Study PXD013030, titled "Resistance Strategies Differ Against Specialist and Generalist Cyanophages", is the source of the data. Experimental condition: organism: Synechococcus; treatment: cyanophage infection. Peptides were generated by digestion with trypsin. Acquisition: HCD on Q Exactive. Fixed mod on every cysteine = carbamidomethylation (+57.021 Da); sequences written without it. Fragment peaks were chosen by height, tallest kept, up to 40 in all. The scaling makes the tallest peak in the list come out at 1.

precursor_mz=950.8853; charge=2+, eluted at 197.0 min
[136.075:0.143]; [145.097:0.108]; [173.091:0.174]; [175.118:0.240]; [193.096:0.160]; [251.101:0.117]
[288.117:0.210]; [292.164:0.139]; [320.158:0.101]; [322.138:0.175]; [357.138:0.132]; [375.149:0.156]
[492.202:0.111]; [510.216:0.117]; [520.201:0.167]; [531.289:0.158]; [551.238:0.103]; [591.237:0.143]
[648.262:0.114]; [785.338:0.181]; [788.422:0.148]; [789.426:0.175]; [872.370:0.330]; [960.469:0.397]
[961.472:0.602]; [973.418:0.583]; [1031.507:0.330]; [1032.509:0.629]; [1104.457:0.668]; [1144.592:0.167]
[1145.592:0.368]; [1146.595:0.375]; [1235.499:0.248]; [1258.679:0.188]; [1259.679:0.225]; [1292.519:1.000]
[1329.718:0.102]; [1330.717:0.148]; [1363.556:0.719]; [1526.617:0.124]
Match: TADSYAGMMTSSFNMMR, 0.99
Mods: none
Precursor mass error: -3.3 ppm
Intensity explained: 56%
Bonds covered: 12 of 16
Order taken from the database: T1-A2, S12-F13, N14-M16
Peak annotations: {"imm Y": 136.075, "a2": 145.097, "b2": 173.091, "y1": 175.118, "internal SY": 251.101, "b3": 288.117, "internal SYA": 322.138, "b4-18": 357.138, "b4": 375.149, "b5-18": 520.201, "y4": 551.238, "b6-18": 591.237, "b7-18": 648.262, "y6": 785.338, "y7": 872.370, "y8": 973.418, "y9": 1104.457, "y10": 1235.499, "y11": 1292.519, "y12": 1363.556, "y13": 1526.617}